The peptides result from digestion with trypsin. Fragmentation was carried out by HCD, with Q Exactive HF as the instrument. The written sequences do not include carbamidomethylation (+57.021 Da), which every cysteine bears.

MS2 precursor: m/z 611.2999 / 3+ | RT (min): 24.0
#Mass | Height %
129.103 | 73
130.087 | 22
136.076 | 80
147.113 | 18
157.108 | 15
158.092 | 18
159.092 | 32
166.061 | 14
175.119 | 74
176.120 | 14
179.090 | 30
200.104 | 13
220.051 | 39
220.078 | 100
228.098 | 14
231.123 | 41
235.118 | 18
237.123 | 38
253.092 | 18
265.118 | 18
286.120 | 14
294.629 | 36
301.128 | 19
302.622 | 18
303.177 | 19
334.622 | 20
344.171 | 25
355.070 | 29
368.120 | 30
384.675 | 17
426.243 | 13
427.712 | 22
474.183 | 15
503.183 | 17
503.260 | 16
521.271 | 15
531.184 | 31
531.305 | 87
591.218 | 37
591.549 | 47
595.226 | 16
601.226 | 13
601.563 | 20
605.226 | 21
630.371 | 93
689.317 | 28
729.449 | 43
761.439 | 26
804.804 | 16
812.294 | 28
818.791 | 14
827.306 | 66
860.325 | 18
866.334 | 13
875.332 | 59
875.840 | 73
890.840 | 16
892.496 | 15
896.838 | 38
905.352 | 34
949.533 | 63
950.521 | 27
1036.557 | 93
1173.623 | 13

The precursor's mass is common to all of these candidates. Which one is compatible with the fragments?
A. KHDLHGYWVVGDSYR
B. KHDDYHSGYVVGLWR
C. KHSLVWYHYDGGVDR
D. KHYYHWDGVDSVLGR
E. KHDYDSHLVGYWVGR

B, peptide KHDDYHSGYVVGLWR. A count of matched b and y ions gives 1 for A, 8 for B, 2 for C, 1 for D and 3 for E.

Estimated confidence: near certain, 99%
Fragment ions:
136.08,Y immonium
157.11,y1-H2O
158.09,y1-NH3
159.09,W immonium
175.12,y1
344.17,y2-NH3
368.12,internal-HDD
531.18,internal-HDDY
531.31,y4
630.37,y5
729.45,y6
866.33,b7-NH3
892.50,y7
949.53,y8
1036.56,y9
1173.62,y10